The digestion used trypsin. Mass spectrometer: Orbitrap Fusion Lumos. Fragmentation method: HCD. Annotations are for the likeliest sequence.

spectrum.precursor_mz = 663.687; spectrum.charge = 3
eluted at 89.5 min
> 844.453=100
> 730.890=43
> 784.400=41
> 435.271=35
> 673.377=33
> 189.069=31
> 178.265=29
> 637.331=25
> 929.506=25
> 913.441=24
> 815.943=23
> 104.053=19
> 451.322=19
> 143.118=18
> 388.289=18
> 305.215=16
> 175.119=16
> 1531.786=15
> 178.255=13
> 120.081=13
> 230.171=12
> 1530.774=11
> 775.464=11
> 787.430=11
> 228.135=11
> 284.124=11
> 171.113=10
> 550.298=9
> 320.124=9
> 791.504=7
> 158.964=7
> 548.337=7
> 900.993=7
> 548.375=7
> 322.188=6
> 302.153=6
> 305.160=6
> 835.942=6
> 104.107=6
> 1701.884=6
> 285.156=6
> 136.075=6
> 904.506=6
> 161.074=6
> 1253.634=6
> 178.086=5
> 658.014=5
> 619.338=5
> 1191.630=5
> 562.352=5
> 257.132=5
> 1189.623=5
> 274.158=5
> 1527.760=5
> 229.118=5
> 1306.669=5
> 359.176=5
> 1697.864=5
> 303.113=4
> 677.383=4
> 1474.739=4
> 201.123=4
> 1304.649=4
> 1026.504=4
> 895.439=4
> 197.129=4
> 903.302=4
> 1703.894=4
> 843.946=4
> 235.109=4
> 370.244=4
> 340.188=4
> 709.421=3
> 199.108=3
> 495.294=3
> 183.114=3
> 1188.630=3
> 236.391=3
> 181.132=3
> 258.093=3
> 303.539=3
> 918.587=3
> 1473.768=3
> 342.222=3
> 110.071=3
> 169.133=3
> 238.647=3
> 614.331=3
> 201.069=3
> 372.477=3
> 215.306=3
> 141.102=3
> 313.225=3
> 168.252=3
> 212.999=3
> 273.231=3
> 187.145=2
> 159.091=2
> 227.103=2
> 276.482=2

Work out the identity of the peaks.
175.119 y1 +R
322.188 y2 +F
435.271 y3 +I
550.298 y4 +D
637.331 y5 +S
784.400 y6 +F
913.441 y7 +E
673.377 y8++ +K(tmtpro)
730.890 y9++ +D
787.430 y10++ +L
815.943 y11++ +G
844.453 y12++ +G
900.993 y13++ +I
929.506 y14++ +G
189.069 b2 +MG
302.153 b3 +I
359.176 b4 +G
305.160 y2-NH3
895.439 y7-H2O
835.942 y12-NH3++
1188.630 b9-NH3
161.074 a2
274.158 a3
658.014 parent-NH3+++
143.118 int GI-CO
171.113 int GI
201.123 int LD-CO
228.135 int GIG
229.118 int LD
235.109 int FS
285.156 int GIGG
548.337 int DK(tmtpro)
562.352 int K(tmtpro)E
677.383 int DK(tmtpro)E
709.421 int K(tmtpro)EF
104.053 imm. M
120.081 imm. F
305.215 whole tag

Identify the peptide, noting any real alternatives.
MGIGGLDK(tmtpro)EFSDIFR (99%)

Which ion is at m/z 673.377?
Identity of m/z 673.377: y8++ - the last 8 residues (KEFSDIFR), charge 2+.

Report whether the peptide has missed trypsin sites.
The chain stayed uncut after K8, which makes 1.

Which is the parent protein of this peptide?
Vesicle-fusing ATPase (Nsf, P46460), residues 218 to 232.

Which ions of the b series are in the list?
b2, b3 and b4.